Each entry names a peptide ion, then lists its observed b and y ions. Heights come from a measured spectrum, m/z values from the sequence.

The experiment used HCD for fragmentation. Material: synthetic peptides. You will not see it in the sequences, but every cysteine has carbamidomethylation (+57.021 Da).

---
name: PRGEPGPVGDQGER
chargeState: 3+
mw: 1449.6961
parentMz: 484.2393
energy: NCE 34
masses: [175.119, 181.095, 254.161, 297.653, 346.180, 361.183, 395.714, 429.209, 440.225, 489.242, 594.299, 604.269, 661.290, 760.358]
heights: [2042, 398, 394, 1071, 4772, 757, 696, 1272, 1896, 3278, 9999, 747, 7831, 2524]
annotation: ["y1", "y3(2+)", "b2", "b6(2+)", "b7(2+)", "y3", "b8(2+)", "y8(2+)", "b4", "y4", "b6", "y5", "y6", "y7"]

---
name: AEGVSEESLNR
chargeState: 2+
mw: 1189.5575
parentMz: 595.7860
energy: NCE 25
masses: [175.119, 201.087, 258.108, 289.162, 357.177, 402.246, 417.701, 444.209, 467.235, 489.278, 495.746, 560.267, 573.251, 618.321, 702.294, 747.363, 834.395, 933.464, 990.485]
heights: [414, 4353, 3598, 641, 3093, 439, 641, 463, 294, 1466, 1024, 599, 415, 2162, 179, 1965, 9999, 601, 3457]
annotation: ["y1", "b2", "b3", "y2", "b4", "y3", "y7(2+)", "b5", "y8(2+)", "y4", "y9(2+)", "y10(2+)", "b6", "y5", "b7", "y6", "y7", "y8", "y9"]

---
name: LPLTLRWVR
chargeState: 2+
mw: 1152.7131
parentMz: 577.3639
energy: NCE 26
masses: [175.119, 211.144, 460.267, 520.822, 979.609]
heights: [9999, 2475, 746, 4253, 8134]
annotation: ["y1", "b2", "y3", "y8(2+)", "b8"]

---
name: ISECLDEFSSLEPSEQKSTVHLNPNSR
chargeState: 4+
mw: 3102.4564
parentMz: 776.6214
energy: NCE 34
masses: [175.119, 201.123, 262.151, 294.148, 330.166, 419.220, 473.247, 490.197, 562.794, 565.292, 587.290, 603.281, 608.306, 626.841, 690.871, 700.374, 704.022, 718.308, 755.392, 798.908, 834.402, 837.433, 847.434, 911.956, 936.501, 968.498, 1012.014, 1037.549, 1055.530, 1124.581, 1129.064, 1252.676, 1693.862]
heights: [2680, 2832, 433, 348, 792, 1054, 5688, 1390, 655, 2478, 5746, 423, 313, 965, 1308, 4201, 268, 378, 1495, 1623, 379, 6005, 9999, 1011, 1313, 1178, 1126, 1938, 1539, 4414, 582, 1815, 607]
annotation: ["y1", "b2", "y2", "y5(2+)", "b3", "y7(2+)", "y4", "b4", "y10(2+)", "y15(3+)", "y5", "b5", "y16(3+)", "y11(2+)", "y12(2+)", "y6", "y19(3+)", "b6", "y13(2+)", "y14(2+)", "y22(3+)", "y7", "y15(2+)", "y16(2+)", "y8", "y17(2+)", "y18(2+)", "y9", "y19(2+)", "y10", "y20(2+)", "y11", "y15"]

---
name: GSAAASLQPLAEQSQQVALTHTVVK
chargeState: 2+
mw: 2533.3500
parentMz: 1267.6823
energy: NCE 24
masses: [358.172, 445.204, 446.297, 558.288, 583.356, 684.404, 686.347, 797.488, 868.525, 896.484, 925.013, 967.521, 989.042, 1045.584, 1089.100, 1095.652, 1096.563, 1160.137, 1194.630, 1438.801, 1567.844, 1638.881, 1666.839, 1849.018, 1977.076]
heights: [1194, 1175, 851, 2279, 1485, 2348, 5214, 2384, 1937, 889, 3589, 847, 1379, 1463, 2761, 1328, 1007, 1061, 1273, 904, 2546, 1629, 1093, 9999, 881]
annotation: ["b5", "b6", "y4", "b7", "y5", "y6", "b8", "y7", "y8", "b10", "y17(2+)", "b11", "y18(2+)", "y19(2+)", "y20(2+)", "y10", "b12", "y22(2+)", "b24(2+)", "y13", "y14", "y15", "b17", "y17", "y18"]

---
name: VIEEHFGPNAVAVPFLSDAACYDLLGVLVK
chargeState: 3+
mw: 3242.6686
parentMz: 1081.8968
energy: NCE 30
masses: [147.113, 213.160, 246.181, 342.202, 359.265, 458.334, 512.248, 515.355, 547.767, 597.301, 608.304, 628.439, 632.820, 741.523, 755.372, 812.394, 856.550, 940.995, 990.529, 1019.614, 1023.489, 1094.526, 1179.644, 1193.595, 1250.681, 1264.632, 1321.718, 1363.700, 1436.745, 1523.777, 1636.861, 1880.983]
heights: [2191, 1521, 2025, 240, 4829, 980, 1584, 5112, 7812, 2097, 1800, 2132, 1877, 2368, 3347, 2251, 2254, 2108, 199, 2785, 1719, 5912, 3908, 4384, 4462, 8075, 2136, 9999, 1614, 2783, 463, 974]
annotation: ["y1", "b2", "y2", "b3", "y3", "y4", "b9(2+)", "y5", "b10(2+)", "b11(2+)", "b5", "y6", "b12(2+)", "y7", "b6", "b7", "y8", "y17(2+)", "y18(2+)", "y9", "b9", "b10", "y10", "b11", "y11", "b12", "y12", "b13", "y13", "y14", "y15", "y17"]

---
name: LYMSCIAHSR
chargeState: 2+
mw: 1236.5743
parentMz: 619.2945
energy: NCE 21
masses: [175.119, 262.151, 277.155, 399.210, 408.195, 415.701, 470.247, 481.221, 562.752, 583.331, 743.362, 768.342, 830.394, 839.379, 961.434, 976.438, 1063.470]
heights: [1553, 2174, 5932, 2032, 846, 816, 2496, 9999, 4428, 961, 1805, 737, 5458, 864, 5820, 1698, 517]
annotation: ["y1", "y2", "b2", "y3", "b3", "y7(2+)", "y4", "y8(2+)", "y9(2+)", "y5", "y6", "b6", "y7", "b7", "y8", "b8", "b9"]

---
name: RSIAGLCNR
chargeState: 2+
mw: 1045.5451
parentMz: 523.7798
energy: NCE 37
masses: [175.119, 289.162, 428.262, 449.193, 485.283, 598.367, 619.298, 690.335, 758.398, 803.419, 872.441, 890.451]
heights: [9999, 651, 803, 550, 3066, 3830, 2481, 4235, 1705, 3518, 2531, 6367]
annotation: ["y1", "y2", "b4", "y3", "b5", "b6", "y5", "y6", "b7", "y7", "b8", "y8"]

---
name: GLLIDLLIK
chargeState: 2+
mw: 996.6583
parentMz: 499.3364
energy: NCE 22
masses: [147.113, 171.113, 260.197, 284.197, 373.281, 397.281, 414.284, 486.365, 601.392, 714.476, 827.560]
heights: [1605, 4636, 1217, 3061, 755, 1302, 5673, 602, 5317, 8110, 9999]
annotation: ["y1", "b2", "y2", "b3", "y3", "b4", "y7(2+)", "y4", "y5", "y6", "y7"]

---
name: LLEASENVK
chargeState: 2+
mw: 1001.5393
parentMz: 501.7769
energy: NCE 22
masses: [147.113, 227.175, 246.181, 288.653, 324.172, 356.218, 360.224, 388.693, 427.255, 445.235, 489.267, 514.287, 576.299, 643.330, 647.336, 776.378, 856.441, 889.463]
heights: [283, 9999, 114, 99, 8, 1467, 234, 489, 442, 1163, 290, 65, 1097, 18, 2191, 7685, 52, 729]
annotation: ["y1", "b2", "y2", "y5(2+)", "y6(2+)", "b3", "y3", "y7(2+)", "b4", "y8(2+)", "y4", "b5", "y5", "b6", "y6", "y7", "b8", "y8"]

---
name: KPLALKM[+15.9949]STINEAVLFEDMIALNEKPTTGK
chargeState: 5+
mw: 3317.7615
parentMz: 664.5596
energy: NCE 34
masses: [147.113, 204.134, 226.155, 254.145, 305.182, 339.239, 406.230, 410.276, 437.735, 448.251, 493.789, 494.277, 503.282, 523.360, 529.796, 550.331, 565.287, 586.338, 607.352, 631.377, 651.455, 651.858, 671.874, 707.392, 709.371, 756.926, 760.420, 773.893, 813.468, 847.427, 874.463, 903.969, 953.503, 987.547, 1058.584, 1099.654, 1171.668, 1417.736]
heights: [1302, 1440, 1318, 425, 1391, 1251, 629, 1609, 720, 628, 959, 2066, 9823, 3061, 4116, 1389, 261, 3276, 3598, 2856, 343, 2387, 6674, 9999, 4406, 5620, 1749, 3806, 1234, 4121, 4689, 2145, 925, 3618, 5912, 626, 1238, 354]
annotation: ["y1", "y2", "b2", "y7(3+)", "y3", "b3", "y4", "b4", "y8(2+)", "b12(3+)", "b9(2+)", "y9(2+)", "y5", "b5", "y10(2+)", "b10(2+)", "y15(3+)", "y11(2+)", "b11(2+)", "y6", "b6", "y12(2+)", "b12(2+)", "b13(2+)", "y13(2+)", "b14(2+)", "y7", "y14(2+)", "b15(2+)", "y15(2+)", "y8", "y16(2+)", "y17(2+)", "y9", "y10", "b10", "y11", "y13"]

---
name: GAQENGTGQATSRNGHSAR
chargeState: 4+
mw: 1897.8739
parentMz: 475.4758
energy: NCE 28
masses: [129.066, 175.119, 235.627, 257.124, 264.138, 329.169, 333.188, 352.848, 386.167, 395.534, 399.210, 414.541, 442.726, 448.224, 467.231, 470.247, 493.250, 505.245, 527.268, 528.768, 548.260, 551.916, 590.946, 592.798, 621.308, 671.832, 700.343, 715.301, 757.364, 821.886, 827.370]
heights: [2500, 418, 222, 1321, 69, 205, 663, 530, 494, 378, 276, 2071, 1853, 1349, 2021, 241, 5698, 941, 214, 9765, 413, 61, 285, 2859, 9999, 2095, 3137, 93, 1216, 95, 258]
annotation: ["b2", "y1", "y4(2+)", "b3", "y5(2+)", "y9(3+)", "y3", "y10(3+)", "b4", "y11(3+)", "y7(2+)", "y12(3+)", "y8(2+)", "y13(3+)", "y14(3+)", "y4", "y9(2+)", "y15(3+)", "y5", "y10(2+)", "y16(3+)", "b17(3+)", "y17(3+)", "y11(2+)", "y12(2+)", "y13(2+)", "y14(2+)", "b8", "y15(2+)", "y16(2+)", "b17(2+)"]

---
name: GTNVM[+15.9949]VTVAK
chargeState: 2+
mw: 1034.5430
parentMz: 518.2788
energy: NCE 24
masses: [147.113, 159.076, 218.150, 273.119, 317.218, 372.188, 382.223, 418.266, 439.244, 489.768, 517.334, 519.223, 618.292, 664.370, 719.339, 763.438, 818.408, 877.481, 889.445]
heights: [1821, 2406, 2634, 2264, 1413, 1881, 582, 2671, 6166, 1522, 3169, 685, 882, 9999, 514, 4721, 403, 5932, 677]
annotation: ["y1", "b2", "y2", "b3", "y3", "b4", "y7(2+)", "y4", "y8(2+)", "y9(2+)", "y5", "b5", "b6", "y6", "b7", "y7", "b8", "y8", "b9"]